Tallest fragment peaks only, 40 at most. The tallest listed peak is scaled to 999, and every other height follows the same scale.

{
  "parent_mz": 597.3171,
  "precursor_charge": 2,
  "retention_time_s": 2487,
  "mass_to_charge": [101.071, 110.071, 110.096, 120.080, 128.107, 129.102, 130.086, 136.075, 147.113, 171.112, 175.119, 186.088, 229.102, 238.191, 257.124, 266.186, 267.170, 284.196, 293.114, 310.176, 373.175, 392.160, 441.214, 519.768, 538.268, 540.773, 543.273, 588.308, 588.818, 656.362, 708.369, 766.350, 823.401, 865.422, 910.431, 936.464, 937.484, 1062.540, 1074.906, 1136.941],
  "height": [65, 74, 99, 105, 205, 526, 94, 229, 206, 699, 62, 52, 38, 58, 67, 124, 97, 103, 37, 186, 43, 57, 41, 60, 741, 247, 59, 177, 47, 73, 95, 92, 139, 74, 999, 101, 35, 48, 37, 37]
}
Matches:
- [Acetyl]-LKSDGIPMYK [high]
Calculated monoisotopic mass: 1192.6162 Da
Precursor mass error: +2.9 ppm
Explained intensity: 78%
Source protein: Testin (TES, Q9UGI8)
Protein positions: 79-88
Species: Homo sapiens
Residues whose order the peaks leave open: none
Ion assignments: y1 = 147.113 | y2 = 310.176 | y3 = 441.214 | y4 = 538.268 | y6 = 708.369 | y7 = 823.401 | y8 = 910.431 | y9^2 = 519.768 | b2 = 284.196 | b5 = 543.273 | b6 = 656.362 | y1-H2O = 129.102 | y1-NH3 = 130.086 | b2-H2O = 266.186 | b2-NH3 = 267.170 | a1 = 128.107 | p-H2O^2 = 588.308 | internal GI = 171.112 | internal PM = 229.102 | internal PMY = 392.160 | immonium Y = 136.075

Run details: Sample source (organism): Homo sapiens. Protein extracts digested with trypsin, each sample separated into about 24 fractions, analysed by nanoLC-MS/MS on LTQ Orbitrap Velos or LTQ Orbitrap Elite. Proteolysis: trypsin. Fragmentation type: HCD.